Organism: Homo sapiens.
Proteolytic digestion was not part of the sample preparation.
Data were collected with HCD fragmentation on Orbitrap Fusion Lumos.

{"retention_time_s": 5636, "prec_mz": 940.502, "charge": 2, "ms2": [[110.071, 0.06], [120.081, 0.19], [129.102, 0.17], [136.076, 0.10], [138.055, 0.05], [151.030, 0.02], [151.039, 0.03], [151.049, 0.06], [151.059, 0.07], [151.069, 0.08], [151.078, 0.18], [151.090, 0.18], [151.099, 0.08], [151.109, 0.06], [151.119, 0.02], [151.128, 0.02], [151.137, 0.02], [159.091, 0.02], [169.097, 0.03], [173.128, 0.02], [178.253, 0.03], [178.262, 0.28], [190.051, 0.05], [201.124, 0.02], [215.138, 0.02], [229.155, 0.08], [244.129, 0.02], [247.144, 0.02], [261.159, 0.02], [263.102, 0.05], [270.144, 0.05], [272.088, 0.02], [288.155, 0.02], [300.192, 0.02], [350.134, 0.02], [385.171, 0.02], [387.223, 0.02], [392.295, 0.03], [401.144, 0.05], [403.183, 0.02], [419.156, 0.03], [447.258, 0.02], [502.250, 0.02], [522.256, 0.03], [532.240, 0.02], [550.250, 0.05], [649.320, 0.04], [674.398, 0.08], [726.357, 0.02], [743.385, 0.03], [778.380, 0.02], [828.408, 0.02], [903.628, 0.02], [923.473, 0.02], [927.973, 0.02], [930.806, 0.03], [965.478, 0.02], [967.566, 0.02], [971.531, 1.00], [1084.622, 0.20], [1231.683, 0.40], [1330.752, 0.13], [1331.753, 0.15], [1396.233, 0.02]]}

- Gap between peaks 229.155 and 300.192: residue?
  gap=71.037; residue=alanine (A); residue mass=71.037

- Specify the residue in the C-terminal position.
  Leucine or isoleucine, i.e. L/I.

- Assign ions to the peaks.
  229.155 is y2 +PL, 300.192 is y3 +A, 674.398 is y6 +FRA, 971.531 is y9 +PAE, 1084.622 is y10 +I, 1231.683 is y11 +F, 1330.752 is y12 +V, 263.102 is b2 +FD, 350.134 is b3 +S, 550.250 is b5 +SL, 649.320 is b6 +V, 419.156 is b4-H2O, 532.240 is b5-H2O, 778.380 is b7-H2O, 522.256 is a5, 169.097 is internal PA, 173.128 is internal SL-CO, 201.124 is internal SL, 247.144 is internal VF, 261.159 is internal FI, 270.144 is internal SSL-H2O, 288.155 is internal SSL, 387.223 is internal SSLV, 403.183 is internal DSSL, 447.258 is internal SLVF, 120.081 is imm. F, 1331.753 is y12 13C

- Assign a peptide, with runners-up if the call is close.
  FDSSLVFIPAEFRAAPL (confidence 0.99)

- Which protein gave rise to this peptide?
  Collagen alpha-3(VI) chain (COL6A3, P12111), residues 597 to 613.

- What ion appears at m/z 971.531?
  The peak at m/z 971.531 is the ion y9, which here means the last 9 residues (PAEFRAAPL), charge 1+.